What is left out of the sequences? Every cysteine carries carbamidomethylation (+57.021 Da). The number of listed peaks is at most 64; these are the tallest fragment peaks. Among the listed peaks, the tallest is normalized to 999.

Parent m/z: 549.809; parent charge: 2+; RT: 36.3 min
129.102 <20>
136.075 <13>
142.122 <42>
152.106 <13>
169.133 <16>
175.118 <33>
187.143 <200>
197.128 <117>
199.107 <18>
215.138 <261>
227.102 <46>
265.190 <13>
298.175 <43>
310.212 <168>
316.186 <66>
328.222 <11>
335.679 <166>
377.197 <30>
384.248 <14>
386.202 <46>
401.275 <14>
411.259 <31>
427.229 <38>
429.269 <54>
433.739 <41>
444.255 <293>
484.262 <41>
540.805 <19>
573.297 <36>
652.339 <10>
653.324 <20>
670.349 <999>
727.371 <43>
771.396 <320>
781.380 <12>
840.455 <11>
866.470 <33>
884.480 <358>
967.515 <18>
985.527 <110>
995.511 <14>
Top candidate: ITLTPEPATR
ID confidence: 0.99
Modifications: none
Calculated monoisotopic mass: 1097.6081 Da
Explained intensity: 95%
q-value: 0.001
From protein: Myeloperoxidase (Mpo, P11247)
Termini: one end was not made by the enzyme
Residues the ladder does not order: P7-T9
Annotated peaks: 670.349 (y_6) | 884.480 (y_8) | 771.396 (y_7) | 444.255 (y_4) | 215.138 (b_2) | 187.143 (a_2) | 310.212 (b_3-18) | 335.679 (y_6^2) | 197.128 (b_2-18) | 985.527 (y_9) | 316.186 (int TLT) | 429.269 (b_4) | 227.102 (int PE) | 386.202 (y_7^2) | 298.175 (int TLT-18) | 433.739 (y_8-18^2) | 484.262 (y_9-18^2) | 427.229 (y_4-17) | 573.297 (y_5) | 866.470 (y_8-18) | 175.118 (y_1) | 411.259 (b_4-18) | 377.197 (y_7-18^2) | 653.324 (y_6-17) | 540.805 (parent-18^2) | 199.107 (int TP) | 967.515 (y_9-18) | 401.275 (a_4) | 328.222 (b_3) | 652.339 (y_6-18)

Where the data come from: Organism: Mus musculus. Sample conditions: material: neutrophils; treatment: fMLP; bait GST-Rac1-G15A; extract: GST-Rac1-G15A pull-down, high-pH reversed-phase fractions. The peptides come from proteins digested with trypsin. The mass spectrometer used was Orbitrap Fusion Lumos, with HCD as the fragmentation method.